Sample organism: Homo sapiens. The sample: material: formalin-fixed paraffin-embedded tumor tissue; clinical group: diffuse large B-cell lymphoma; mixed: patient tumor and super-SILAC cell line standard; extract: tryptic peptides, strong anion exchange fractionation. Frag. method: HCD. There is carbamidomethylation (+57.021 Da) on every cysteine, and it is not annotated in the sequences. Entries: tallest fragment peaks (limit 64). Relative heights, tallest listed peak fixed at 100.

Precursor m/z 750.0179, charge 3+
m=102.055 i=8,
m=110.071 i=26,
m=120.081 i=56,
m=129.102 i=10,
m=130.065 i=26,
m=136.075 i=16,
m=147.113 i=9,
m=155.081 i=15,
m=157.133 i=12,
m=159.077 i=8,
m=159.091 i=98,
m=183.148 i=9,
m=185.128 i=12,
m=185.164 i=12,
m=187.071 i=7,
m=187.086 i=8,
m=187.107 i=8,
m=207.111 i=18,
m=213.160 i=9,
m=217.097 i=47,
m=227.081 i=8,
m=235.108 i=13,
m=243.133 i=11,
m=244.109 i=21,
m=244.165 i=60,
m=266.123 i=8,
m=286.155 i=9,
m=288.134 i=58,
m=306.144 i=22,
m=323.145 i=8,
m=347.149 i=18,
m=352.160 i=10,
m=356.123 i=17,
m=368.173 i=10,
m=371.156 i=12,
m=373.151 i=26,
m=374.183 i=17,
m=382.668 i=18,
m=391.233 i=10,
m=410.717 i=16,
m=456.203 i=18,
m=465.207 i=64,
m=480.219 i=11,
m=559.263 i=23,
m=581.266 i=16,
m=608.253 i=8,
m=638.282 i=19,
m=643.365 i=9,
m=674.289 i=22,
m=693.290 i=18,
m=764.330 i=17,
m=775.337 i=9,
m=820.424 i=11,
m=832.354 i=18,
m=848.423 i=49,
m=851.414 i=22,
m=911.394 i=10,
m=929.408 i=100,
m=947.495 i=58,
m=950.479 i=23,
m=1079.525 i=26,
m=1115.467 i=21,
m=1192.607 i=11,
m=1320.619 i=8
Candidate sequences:
* VDHQTGPIVWGEPGTN[Deamidated]GQHAF (confidence 0.99)
Calculated mass: 2247.0345 Da | Mass error: -1.2 ppm | Backbone bonds with an ion: 14 of 20 | Species: Homo sapiens
What each peak is:
m=102.055 i=8 "imm E",
m=110.071 i=26 "imm H",
m=120.081 i=56 "imm F",
m=129.102 i=10 "unassigned",
m=130.065 i=26 "unassigned",
m=136.075 i=16 "unassigned",
m=147.113 i=9 "unassigned",
m=155.081 i=15 "GP internal",
m=157.133 i=12 "unassigned",
m=159.077 i=8 "TG internal",
m=159.091 i=98 "imm W",
m=183.148 i=9 "unassigned",
m=185.128 i=12 "unassigned",
m=185.164 i=12 "IV-CO internal",
m=187.071 i=7 "GE internal",
m=187.086 i=8 "unassigned",
m=187.107 i=8 "a2",
m=207.111 i=18 "unassigned",
m=213.160 i=9 "IV internal",
m=217.097 i=47 "unassigned",
m=227.081 i=8 "unassigned",
m=235.108 i=13 "unassigned",
m=243.133 i=11 "unassigned",
m=244.109 i=21 "WG internal",
m=244.165 i=60 "unassigned",
m=266.123 i=8 "HQ internal",
m=286.155 i=9 "VW internal",
m=288.134 i=58 "unassigned",
m=306.144 i=22 "unassigned",
m=323.145 i=8 "GQH internal",
m=347.149 i=18 "unassigned",
m=352.160 i=10 "b3",
m=356.123 i=17 "unassigned",
m=368.173 i=10 "b7²⁺",
m=371.156 i=12 "PGTN[Deamidated] internal",
m=373.151 i=26 "WGE internal",
m=374.183 i=17 "y3",
m=382.668 i=18 "unassigned",
m=391.233 i=10 "unassigned",
m=410.717 i=16 "unassigned",
m=456.203 i=18 "y9-H2O²⁺",
m=465.207 i=64 "y9²⁺",
m=480.219 i=11 "b4",
m=559.263 i=23 "y5",
m=581.266 i=16 "b5",
m=608.253 i=8 "unassigned",
m=638.282 i=19 "b6",
m=643.365 i=9 "unassigned",
m=674.289 i=22 "y6",
m=693.290 i=18 "unassigned",
m=764.330 i=17 "unassigned",
m=775.337 i=9 "y7",
m=820.424 i=11 "a8",
m=832.354 i=18 "y8",
m=848.423 i=49 "b8",
m=851.414 i=22 "unassigned",
m=911.394 i=10 "y9-H2O",
m=929.408 i=100 "y9",
m=947.495 i=58 "b9",
m=950.479 i=23 "unassigned",
m=1079.525 i=26 "unassigned",
m=1115.467 i=21 "y11",
m=1192.607 i=11 "unassigned",
m=1320.619 i=8 "unassigned"